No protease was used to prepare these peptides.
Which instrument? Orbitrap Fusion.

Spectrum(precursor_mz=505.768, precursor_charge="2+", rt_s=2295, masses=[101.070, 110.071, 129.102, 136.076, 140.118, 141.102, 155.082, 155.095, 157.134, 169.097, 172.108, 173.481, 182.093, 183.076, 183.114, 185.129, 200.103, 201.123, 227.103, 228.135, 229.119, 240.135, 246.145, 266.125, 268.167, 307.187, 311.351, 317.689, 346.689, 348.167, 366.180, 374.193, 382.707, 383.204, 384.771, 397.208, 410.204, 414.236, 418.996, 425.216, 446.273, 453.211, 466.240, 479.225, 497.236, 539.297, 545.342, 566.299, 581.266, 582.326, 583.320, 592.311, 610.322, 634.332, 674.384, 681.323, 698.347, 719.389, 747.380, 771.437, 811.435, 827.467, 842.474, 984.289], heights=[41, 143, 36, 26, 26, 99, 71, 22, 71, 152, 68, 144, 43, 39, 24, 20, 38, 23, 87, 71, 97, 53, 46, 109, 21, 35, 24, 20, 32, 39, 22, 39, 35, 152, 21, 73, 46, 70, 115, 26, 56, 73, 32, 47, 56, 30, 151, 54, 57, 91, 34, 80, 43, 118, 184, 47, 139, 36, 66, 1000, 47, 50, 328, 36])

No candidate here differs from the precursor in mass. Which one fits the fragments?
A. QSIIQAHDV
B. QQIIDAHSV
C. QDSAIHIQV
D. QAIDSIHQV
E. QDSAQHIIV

Candidate D. Tally of matched b and y ions: 0 for A, 0 for B, 2 for C, 6 for D and 0 for E.

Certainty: 99%
Assigned peaks: a1 (101.070) | imm(H) (110.071) | a2 (172.108) | b2-H2O (182.093) | b2-NH3 (183.076) | b2 (200.103) | y2-H2O (228.135) | y2-NH3 (229.119) | y4-NH3++ (240.135) | y2 (246.145) | y3-NH3 (366.180) | b7-H2O++ (374.193) | y3 (383.204) | b4-H2O (410.204) | int(DSIH) (453.211) | int(SIHQ) (466.240) | b5-H2O (497.236) | y5-NH3 (566.299) | y5 (583.320) | b6-H2O (610.322) | y6-NH3 (681.323) | y6 (698.347) | b7-H2O (747.380) | y7 (811.435)